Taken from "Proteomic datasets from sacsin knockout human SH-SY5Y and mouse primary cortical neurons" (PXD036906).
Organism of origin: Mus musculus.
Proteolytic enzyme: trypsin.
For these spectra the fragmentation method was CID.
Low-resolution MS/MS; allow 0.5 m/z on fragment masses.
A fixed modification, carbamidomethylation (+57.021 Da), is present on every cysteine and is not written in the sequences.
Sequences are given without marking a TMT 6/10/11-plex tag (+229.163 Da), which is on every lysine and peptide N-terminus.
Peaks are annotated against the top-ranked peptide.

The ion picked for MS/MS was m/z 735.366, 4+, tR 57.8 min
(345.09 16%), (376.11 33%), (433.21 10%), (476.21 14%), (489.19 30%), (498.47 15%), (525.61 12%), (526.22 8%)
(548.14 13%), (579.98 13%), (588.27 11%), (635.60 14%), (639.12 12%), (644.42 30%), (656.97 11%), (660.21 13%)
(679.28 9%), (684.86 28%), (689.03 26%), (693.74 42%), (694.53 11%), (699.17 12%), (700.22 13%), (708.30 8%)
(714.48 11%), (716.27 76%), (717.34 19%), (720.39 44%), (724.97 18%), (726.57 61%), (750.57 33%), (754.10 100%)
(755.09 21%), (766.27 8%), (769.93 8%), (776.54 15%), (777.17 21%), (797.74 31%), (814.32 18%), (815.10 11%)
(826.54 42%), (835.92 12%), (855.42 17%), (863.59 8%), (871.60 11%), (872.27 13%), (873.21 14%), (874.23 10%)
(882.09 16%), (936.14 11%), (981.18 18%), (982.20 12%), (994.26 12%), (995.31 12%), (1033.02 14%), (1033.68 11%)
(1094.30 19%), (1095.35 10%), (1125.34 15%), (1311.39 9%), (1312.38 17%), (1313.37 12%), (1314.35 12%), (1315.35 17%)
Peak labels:
376.11  y1
433.21  y2
548.14  y3
644.42  y8 2+
660.21  b4
684.86  b10 2+
693.74  y9 2+
720.39  b11 2+
750.57  y10 2+
766.27  y4
777.17  b12 2+ or y11-H2O 2+
814.32  y12 2+
826.54  b13 2+
872.27  y13 2+
936.14  y14 2+
First choice: TETVCTFQDGALVQHQQW[Dioxidation]DGK (85%)
Mods: dioxidation on W18
Calculated mass: 2937.4333 Da
Share of listed intensity explained: 29%
Bonds covered: 12 of 20
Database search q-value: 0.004
Precursor neutral mass: 2937.435 Da
Stretches of unproven order: T1-V4, C5-F7, Q14-Q17